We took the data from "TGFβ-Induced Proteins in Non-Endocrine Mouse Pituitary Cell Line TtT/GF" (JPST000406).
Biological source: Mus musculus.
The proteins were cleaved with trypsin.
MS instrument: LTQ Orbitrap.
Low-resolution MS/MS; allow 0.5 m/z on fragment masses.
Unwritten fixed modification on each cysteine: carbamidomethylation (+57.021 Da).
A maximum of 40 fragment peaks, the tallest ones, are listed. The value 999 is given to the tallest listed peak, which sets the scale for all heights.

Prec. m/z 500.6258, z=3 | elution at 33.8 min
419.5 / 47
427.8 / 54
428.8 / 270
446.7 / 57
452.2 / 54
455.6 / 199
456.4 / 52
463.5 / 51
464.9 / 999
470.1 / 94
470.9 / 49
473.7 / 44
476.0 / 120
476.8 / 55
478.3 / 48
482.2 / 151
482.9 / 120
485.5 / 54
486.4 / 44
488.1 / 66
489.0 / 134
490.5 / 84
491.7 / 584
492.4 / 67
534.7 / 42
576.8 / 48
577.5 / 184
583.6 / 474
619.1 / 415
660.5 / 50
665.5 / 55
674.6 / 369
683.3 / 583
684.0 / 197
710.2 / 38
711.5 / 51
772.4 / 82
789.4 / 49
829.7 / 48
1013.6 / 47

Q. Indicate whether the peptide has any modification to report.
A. Yes. Modification(s): a heavy SILAC label on K1, a heavy SILAC label on K8 and a heavy SILAC label on K13.

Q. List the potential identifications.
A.
1) K(+6)EAPPMEK(+6)PEVVK(+6) (0.99)

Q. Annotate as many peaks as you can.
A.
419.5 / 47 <unassigned>
427.8 / 54 <unassigned>
428.8 / 270 <unassigned>
446.7 / 57 <unassigned>
452.2 / 54 <unassigned>
455.6 / 199 <unassigned>
456.4 / 52 <unassigned>
463.5 / 51 <unassigned>
464.9 / 999 <unassigned>
470.1 / 94 <unassigned>
470.9 / 49 <unassigned>
473.7 / 44 <unassigned>
476.0 / 120 <unassigned>
476.8 / 55 <unassigned>
478.3 / 48 <unassigned>
482.2 / 151 <unassigned>
482.9 / 120 <unassigned>
485.5 / 54 <unassigned>
486.4 / 44 <unassigned>
488.1 / 66 <unassigned>
489.0 / 134 <unassigned>
490.5 / 84 <unassigned>
491.7 / 584 <unassigned>
492.4 / 67 <unassigned>
534.7 / 42 <y9++>
576.8 / 48 <unassigned>
577.5 / 184 <y5>
583.6 / 474 <y10++>
619.1 / 415 <y11++>
660.5 / 50 <b6>
665.5 / 55 <unassigned>
674.6 / 369 <b12++>
683.3 / 583 <y12++>
684.0 / 197 <unassigned>
710.2 / 38 <unassigned>
711.5 / 51 <y6>
772.4 / 82 <b7-NH3>
789.4 / 49 <b7>
829.7 / 48 <unassigned>
1013.6 / 47 <unassigned>

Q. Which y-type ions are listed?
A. y5, y6, y9, y10, y11 and y12.

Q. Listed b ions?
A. b6, b7 and b12.

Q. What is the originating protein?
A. Small ribosomal subunit protein uS19 (Rps15, P62843), residues 65 to 77.

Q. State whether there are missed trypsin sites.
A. The peptide contains none.